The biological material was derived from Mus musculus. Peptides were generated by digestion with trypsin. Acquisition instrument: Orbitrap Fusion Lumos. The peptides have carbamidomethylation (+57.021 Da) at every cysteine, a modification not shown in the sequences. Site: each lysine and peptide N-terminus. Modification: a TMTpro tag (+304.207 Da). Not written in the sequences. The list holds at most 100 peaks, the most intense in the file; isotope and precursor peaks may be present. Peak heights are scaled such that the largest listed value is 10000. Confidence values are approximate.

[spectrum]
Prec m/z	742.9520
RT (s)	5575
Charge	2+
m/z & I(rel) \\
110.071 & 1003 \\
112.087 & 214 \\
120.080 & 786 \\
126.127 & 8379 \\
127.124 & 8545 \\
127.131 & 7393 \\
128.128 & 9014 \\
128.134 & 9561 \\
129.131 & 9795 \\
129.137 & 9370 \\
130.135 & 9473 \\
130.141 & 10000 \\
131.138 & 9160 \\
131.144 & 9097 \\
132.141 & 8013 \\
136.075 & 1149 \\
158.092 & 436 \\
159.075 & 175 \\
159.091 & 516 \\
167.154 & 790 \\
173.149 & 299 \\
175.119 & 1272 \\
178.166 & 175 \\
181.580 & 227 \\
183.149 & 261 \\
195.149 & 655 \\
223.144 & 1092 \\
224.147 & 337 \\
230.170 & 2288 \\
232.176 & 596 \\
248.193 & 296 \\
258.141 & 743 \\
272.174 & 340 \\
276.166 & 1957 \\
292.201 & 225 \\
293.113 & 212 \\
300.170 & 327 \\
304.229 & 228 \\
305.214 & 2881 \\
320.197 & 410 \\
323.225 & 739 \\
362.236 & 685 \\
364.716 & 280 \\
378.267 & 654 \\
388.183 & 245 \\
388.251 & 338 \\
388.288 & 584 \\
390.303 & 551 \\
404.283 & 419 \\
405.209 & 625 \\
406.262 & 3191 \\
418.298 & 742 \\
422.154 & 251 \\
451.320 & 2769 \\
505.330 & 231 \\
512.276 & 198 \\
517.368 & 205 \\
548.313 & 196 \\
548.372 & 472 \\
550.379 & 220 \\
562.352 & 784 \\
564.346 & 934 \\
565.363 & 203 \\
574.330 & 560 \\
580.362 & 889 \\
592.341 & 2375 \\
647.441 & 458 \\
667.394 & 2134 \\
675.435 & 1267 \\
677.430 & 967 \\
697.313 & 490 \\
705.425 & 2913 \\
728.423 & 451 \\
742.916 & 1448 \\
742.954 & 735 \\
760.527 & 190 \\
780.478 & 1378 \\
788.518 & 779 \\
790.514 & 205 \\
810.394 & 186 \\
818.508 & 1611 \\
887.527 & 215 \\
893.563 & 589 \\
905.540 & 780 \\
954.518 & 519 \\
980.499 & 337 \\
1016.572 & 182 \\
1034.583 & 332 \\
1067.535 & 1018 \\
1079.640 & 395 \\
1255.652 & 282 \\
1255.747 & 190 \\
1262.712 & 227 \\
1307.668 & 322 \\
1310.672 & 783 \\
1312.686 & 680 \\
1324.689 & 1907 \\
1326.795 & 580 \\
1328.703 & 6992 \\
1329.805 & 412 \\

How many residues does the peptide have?
Residue count: 7.

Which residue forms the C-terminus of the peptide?
Lysine, K.

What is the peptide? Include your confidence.
TWLLSEK (confidence 0.99)

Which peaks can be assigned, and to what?
126.13: tag reporter
127.12: tag reporter
127.13: tag reporter
128.13: tag reporter
128.13: tag reporter
129.13: tag reporter
129.14: tag reporter
130.14: tag reporter
130.14: tag reporter
131.14: tag reporter
131.14: tag reporter
132.14: tag reporter
159.09: W immonium
305.21: intact tag
378.27: a1+
406.26: b1+
451.32: y1+
562.35: y2-H2O+
564.35: a2+
574.33: b2-H2O+
580.36: y2+
592.34: b2+
667.39: y3+
677.43: a3+
705.43: b3+
742.95: precursor++
780.48: y4+
790.51: a4+
818.51: b4+
887.53: b5-H2O+
893.56: y5+
905.54: b5+
1016.57: b6-H2O+
1034.58: b6+
1079.64: y6+
Probably co-isolated: ISGLIYEETR/2 at m/z 742.92, with y1+ 175.12, y2+ 276.17, y3+ 405.21, b2+ 505.33, b4+ 675.44, y5+ 697.31, b5+ 788.52, y6+ 810.39, y8+ 980.50, y9+ 1067.54